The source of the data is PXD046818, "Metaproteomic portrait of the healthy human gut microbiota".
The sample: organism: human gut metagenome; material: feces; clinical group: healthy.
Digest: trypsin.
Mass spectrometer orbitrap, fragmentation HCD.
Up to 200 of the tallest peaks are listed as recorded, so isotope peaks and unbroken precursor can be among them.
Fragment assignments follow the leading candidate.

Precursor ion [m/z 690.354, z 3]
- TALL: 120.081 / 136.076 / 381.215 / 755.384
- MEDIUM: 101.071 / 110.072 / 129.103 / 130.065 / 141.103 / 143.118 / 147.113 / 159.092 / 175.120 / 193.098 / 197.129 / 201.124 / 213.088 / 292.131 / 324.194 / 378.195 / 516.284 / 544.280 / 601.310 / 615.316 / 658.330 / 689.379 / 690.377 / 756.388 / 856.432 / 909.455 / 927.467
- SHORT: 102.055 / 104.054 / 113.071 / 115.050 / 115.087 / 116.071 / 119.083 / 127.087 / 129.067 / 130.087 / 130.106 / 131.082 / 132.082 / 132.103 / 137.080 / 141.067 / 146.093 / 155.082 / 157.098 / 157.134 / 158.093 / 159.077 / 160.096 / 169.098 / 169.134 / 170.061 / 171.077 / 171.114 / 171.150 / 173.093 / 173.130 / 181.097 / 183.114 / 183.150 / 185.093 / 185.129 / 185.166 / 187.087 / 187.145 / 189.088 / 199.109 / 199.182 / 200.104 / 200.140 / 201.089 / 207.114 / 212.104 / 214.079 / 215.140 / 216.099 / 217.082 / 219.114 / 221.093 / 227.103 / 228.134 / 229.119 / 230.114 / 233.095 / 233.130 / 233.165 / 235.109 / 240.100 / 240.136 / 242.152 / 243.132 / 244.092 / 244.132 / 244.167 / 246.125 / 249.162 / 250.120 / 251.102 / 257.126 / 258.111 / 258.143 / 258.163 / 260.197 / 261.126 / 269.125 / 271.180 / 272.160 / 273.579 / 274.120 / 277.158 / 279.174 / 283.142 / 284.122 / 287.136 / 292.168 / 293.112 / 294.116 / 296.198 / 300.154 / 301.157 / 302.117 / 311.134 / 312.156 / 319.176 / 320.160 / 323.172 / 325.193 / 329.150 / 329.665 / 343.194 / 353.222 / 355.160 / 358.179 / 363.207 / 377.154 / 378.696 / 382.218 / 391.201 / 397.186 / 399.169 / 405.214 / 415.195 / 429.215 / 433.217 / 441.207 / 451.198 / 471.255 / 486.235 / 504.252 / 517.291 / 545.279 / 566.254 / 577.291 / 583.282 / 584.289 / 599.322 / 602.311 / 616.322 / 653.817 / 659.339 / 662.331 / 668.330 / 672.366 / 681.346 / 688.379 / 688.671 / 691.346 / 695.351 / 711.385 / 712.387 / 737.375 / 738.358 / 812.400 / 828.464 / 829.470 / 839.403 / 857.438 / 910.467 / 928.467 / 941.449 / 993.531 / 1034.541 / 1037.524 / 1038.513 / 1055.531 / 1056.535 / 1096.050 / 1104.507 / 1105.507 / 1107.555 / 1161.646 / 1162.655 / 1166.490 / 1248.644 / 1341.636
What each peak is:
175.120,y1
319.176,y3
433.217,y4
504.252,y5
601.310,y6
301.157,y6(2+)
658.330,y7
329.665,y7(2+)
755.384,y8
378.195,y8(2+)
856.432,y9
927.467,y10
1055.531,y11
324.194,b3
381.215,b4
544.280,b5
615.316,b6
158.093,y1-NH3
584.289,y6-NH3
737.375,y8-H2O
738.358,y8-NH3
839.403,y9-NH3
909.455,y10-H2O
1037.524,y11-H2O
1038.513,y11-NH3
662.331,y14-H2O(2+)
207.114,b2-H2O
363.207,b4-H2O
197.129,a2
296.198,a3
353.222,a4
516.284,a5
127.087,int(PG-CO)
129.103,int(VG-CO)
131.082,int(GT-CO)
141.067,int(GT-H2O)
141.103,int(PA-CO)
143.118,int(IG-CO)
155.082,int(PG)
157.098,int(VG)
157.134,int(AI-CO)
159.077,int(GT)
169.098,int(PA)
171.114,int(IG)
173.093,int(AT)
181.097,int(TP-H2O)
185.129,int(AI)
193.098,int(GY-CO)
199.109,int(TP)
200.104,int(QA)
212.104,int(TQ-H2O)
221.093,int(GY)
230.114,int(TQ)
235.109,int(YA)
242.152,int(AIG)
257.126,int(QQ)
269.125,int(GTQ-H2O)
272.160,int(IGT)
283.142,int(PAN)
287.136,int(GTQ)
292.131,int(GYA)
320.160,int(VGY)
323.172,int(PGPA)
391.201,int(VGYA)
405.214,int(GYAI)
415.195,int(GTQQ)
101.071,imm. Q
136.076,imm. Y
130.106,int(VG-CO) iso1
137.080,imm. Y iso1
378.696,y8(2+) iso1
382.218,b4 iso1
517.291,a5 iso1
545.279,b5 iso1
602.311,y6 iso1
616.322,b6 iso1
659.339,y7 iso1
756.388,y8 iso1
857.438,y9 iso1
928.467,y10 iso1
1056.535,y11 iso1
Likeliest peptide: (pyro)-QIVGYAIGTQQATPGPANSGR, 99%
Molecular formula: C89H141N27O30
Calculated monoisotopic mass: 2068.0338 Da
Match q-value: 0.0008
Measured neutral mass: 2068.040 Da
Residues the ladder does not order: Q1-V3, I7-Q10, S19-G20